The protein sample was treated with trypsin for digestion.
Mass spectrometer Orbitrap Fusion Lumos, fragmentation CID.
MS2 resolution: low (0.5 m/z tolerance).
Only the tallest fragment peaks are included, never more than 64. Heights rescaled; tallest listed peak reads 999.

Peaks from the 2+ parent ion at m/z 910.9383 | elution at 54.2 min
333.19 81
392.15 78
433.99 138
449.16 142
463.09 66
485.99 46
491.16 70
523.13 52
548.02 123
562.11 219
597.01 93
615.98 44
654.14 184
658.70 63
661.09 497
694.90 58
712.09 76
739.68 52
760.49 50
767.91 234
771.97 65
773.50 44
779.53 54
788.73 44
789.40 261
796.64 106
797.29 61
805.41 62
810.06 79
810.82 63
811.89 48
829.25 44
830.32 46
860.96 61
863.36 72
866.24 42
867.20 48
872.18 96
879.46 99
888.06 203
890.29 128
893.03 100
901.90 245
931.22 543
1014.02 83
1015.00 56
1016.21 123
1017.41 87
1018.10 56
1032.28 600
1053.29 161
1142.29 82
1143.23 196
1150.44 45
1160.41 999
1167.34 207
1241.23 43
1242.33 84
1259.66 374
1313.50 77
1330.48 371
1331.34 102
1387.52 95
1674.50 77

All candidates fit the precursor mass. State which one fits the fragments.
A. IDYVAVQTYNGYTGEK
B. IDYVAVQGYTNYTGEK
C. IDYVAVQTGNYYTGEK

Answer: A (IDYVAVQTYNGYTGEK). b and y ions with a match: 21 for A, 16 for B and 18 for C.

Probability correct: 99%
Fragment matches: 333.19 (y3+); 433.99 (y4+); 597.01 (y5+); 654.14 (y6+); 767.91 (y7+); 931.22 (y8+); 1032.28 (y9+); 1160.41 (y10+); 1259.66 (y11+); 1330.48 (y12+); 796.64 (y14++); 392.15 (b3+); 491.16 (b4+); 562.11 (b5+); 661.09 (b6+); 789.40 (b7+); 890.29 (b8+); 1053.29 (b9+); 1167.34 (b10+); 1387.52 (b12+); 1674.50 (b15+); 1142.29 (y10-H2O+); 1143.23 (y10-NH3+); 1242.33 (y11-NH3+); 1313.50 (y12-NH3+); 872.18 (b8-H2O+); 1150.44 (b10-NH3+); 463.09 (a4+); 901.90 (parent-H2O++); 1331.34 (y12+ M+1)